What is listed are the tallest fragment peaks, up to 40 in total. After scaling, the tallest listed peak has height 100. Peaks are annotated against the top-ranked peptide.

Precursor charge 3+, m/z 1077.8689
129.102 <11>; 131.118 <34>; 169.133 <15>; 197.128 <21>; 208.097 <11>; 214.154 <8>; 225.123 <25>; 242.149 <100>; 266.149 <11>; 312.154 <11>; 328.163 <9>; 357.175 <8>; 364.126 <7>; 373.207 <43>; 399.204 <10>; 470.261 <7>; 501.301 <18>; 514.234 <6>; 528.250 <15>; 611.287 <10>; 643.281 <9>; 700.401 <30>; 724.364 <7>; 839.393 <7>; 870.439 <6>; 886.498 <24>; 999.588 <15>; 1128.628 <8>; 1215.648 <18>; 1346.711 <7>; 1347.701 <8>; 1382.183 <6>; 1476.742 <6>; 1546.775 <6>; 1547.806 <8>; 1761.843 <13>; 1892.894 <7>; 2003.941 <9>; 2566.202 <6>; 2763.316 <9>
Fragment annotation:
b2: 242.149
y3: 373.207
y6: 700.401
b2-NH3: 225.123
y8: 886.498
int PV: 197.128
y4: 501.301
y11: 1215.648
int PVMAE: 528.250
y9: 999.588
int PV-CO: 169.133
y16: 1761.843
int DPV: 312.154
y1-H2O: 129.102
int PVMA: 399.204
y18-NH3: 2003.941
int QID: 357.175
a2: 214.154
y10: 1128.628
b4: 470.261
y17: 1892.894
y12: 1346.711
y23: 2566.202
y14: 1546.775
Match: LQIDPVMAETLQMSQAEMSELSVAQKPEK (99%)
PTMs: none | Intensity explained: 74% | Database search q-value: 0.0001

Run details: The peptides result from digestion with trypsin. Instrument = Orbitrap Fusion Lumos.